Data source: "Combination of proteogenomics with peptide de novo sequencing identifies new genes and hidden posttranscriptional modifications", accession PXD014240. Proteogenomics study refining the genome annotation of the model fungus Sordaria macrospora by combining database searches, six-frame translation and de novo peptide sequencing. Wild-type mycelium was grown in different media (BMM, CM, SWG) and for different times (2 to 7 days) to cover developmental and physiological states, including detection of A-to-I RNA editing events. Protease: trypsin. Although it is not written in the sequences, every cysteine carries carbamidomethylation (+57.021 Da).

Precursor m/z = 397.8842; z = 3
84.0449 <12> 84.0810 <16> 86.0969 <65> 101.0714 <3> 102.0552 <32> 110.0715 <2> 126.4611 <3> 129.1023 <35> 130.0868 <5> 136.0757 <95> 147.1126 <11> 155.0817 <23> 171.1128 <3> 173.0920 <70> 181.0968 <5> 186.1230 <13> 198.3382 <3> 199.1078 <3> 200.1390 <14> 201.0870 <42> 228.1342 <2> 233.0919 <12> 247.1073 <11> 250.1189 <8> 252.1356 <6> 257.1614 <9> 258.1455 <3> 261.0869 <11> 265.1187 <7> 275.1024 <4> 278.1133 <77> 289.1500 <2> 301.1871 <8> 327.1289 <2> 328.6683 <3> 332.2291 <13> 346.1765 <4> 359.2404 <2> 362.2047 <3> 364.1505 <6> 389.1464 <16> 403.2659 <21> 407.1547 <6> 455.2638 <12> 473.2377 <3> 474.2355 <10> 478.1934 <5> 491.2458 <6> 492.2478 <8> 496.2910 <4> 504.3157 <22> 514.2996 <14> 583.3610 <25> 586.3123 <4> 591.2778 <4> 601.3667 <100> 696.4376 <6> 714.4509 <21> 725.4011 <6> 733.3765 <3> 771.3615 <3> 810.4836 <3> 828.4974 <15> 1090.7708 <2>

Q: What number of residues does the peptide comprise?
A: Its length is 11 residues.

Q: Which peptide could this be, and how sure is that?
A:
1. AEYNLPTAGKK	confident

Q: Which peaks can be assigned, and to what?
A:
m/z 601.3667: y6
m/z 136.0757: imm Y
m/z 278.1133: internal YN
m/z 173.0920: a2
m/z 86.0969: imm L/I
m/z 201.0870: b2
m/z 129.1023: y1-H2O
m/z 102.0552: imm E
m/z 583.3610: y6-H2O
m/z 504.3157: y5
m/z 403.2659: y4
m/z 714.4509: y7
m/z 84.0810: imm K-NH3
m/z 389.1464: internal EYN-H2O
m/z 828.4974: y8
m/z 200.1390: internal NL-CO
m/z 186.1230: internal GK
m/z 332.2291: y3
m/z 455.2638: internal PTAGK
m/z 84.0449: imm E-H2O
m/z 147.1126: y1
m/z 257.1614: internal AGK
m/z 250.1189: internal YN-CO
m/z 301.1871: y6 2+
m/z 696.4376: y7-H2O
m/z 364.1505: b3
m/z 407.1547: internal EYN
m/z 478.1934: b4
m/z 130.0868: y1-NH3
m/z 181.0968: internal PT-H2O
m/z 591.2778: b5
m/z 171.1128: internal PT-CO
m/z 199.1078: internal PT
m/z 810.4836: y8-H2O
m/z 771.3615: b7-H2O
m/z 228.1342: internal NL

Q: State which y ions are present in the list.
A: y1, y3, y4, y5, y6, y7 and y8.